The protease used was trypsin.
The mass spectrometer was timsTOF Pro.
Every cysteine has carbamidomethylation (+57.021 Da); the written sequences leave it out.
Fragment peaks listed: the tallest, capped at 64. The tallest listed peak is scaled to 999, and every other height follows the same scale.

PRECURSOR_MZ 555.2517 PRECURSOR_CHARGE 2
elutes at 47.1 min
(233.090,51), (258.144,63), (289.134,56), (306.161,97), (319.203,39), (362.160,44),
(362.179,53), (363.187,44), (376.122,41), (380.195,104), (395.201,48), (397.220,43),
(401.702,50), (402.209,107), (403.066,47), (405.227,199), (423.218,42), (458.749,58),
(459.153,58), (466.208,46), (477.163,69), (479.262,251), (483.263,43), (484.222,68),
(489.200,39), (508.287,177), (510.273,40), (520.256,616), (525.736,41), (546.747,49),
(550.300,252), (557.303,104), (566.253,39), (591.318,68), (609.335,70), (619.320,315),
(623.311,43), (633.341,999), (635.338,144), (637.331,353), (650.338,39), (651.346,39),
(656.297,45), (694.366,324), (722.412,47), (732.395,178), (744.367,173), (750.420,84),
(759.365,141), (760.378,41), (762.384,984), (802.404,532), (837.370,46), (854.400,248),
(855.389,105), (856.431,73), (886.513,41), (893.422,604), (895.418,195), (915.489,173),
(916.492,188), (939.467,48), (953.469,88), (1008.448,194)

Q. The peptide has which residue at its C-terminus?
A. Arginine [R].

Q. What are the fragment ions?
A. 306.161 y2 +MR | 405.227 y3 +V | 520.256 y4 +D | 633.341 y5 +L | 762.384 y6 +E | 893.422 y7 +M | 1008.448 y8 +D | 477.163 b4 | 289.134 y2-NH3 | 744.367 y6-H2O | 459.153 b4-H2O | 546.747 prec-NH3(2+) | 489.200 DMEL internal

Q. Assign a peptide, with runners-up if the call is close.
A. TDMELDVMR
Reliability: 0.99

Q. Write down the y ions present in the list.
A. y2, y3, y4, y5, y6, y7 and y8.

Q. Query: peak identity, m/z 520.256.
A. Assignment for m/z 520.256: y4, i.e. the last 4 residues (DVMR), charge 1+.

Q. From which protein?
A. Xaa-Pro dipeptidase (XAT740_LOCUS53555, A0A816DVH0, Adineta ricciae), residues 191 to 199; number of other genes with the same peptide: 3.